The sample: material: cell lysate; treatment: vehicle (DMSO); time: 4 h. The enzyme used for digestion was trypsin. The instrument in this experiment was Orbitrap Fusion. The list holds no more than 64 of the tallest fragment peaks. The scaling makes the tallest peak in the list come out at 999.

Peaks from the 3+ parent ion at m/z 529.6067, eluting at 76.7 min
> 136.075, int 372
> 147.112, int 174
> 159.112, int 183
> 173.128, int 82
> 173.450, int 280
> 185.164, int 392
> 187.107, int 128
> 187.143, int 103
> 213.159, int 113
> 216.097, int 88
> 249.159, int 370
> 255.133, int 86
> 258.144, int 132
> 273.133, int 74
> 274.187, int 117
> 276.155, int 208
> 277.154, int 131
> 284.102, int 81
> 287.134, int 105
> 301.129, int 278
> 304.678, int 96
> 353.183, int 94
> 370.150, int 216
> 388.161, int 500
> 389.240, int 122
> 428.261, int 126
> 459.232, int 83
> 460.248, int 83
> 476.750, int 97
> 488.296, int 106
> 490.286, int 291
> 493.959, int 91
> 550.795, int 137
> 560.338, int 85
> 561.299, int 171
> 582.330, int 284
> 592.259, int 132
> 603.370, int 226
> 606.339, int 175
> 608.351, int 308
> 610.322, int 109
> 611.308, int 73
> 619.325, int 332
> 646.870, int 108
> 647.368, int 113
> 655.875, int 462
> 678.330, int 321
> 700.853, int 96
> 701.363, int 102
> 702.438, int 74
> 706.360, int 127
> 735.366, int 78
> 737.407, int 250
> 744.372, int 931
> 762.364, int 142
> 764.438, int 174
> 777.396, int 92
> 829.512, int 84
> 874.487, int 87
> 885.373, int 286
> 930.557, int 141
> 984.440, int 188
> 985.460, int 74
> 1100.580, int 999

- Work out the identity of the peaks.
  1100.580 -> y10; 744.372 -> y13^2; 388.161 -> int. SYH; 185.164 -> int. VL-CO; 136.075 -> Imm-Y; 619.325 -> y11^2; 490.286 -> y4; 885.373 -> b8; 301.129 -> int. YH; 603.370 -> y5; 370.150 -> int. SYH-H2O; 276.155 -> y2; 984.440 -> b9; 159.112 -> a2; 147.112 -> y1; 550.795 -> y10^2; 258.144 -> y2-H2O; 187.107 -> b2; 389.240 -> y3; 213.159 -> int. VL; 610.322 -> y11-H2O^2; 700.853 -> y12^2; 874.487 -> y8; 735.366 -> y13-H2O^2; 702.438 -> y6; 273.133 -> int. YH-CO

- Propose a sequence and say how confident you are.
  VSYHPEGDVLTIEK
Estimated confidence: 0.99

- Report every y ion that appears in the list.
  y1, y2, y3, y4, y5, y6, y8, y10, y11, y12 and y13.

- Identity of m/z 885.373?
  At m/z 885.373: b8, corresponding to the first 8 residues (VSYHPEGD), charge 1+.

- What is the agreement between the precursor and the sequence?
  Computed m/z 529.6069, giving -0.3 ppm error.

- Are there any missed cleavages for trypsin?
  No missed cleavages.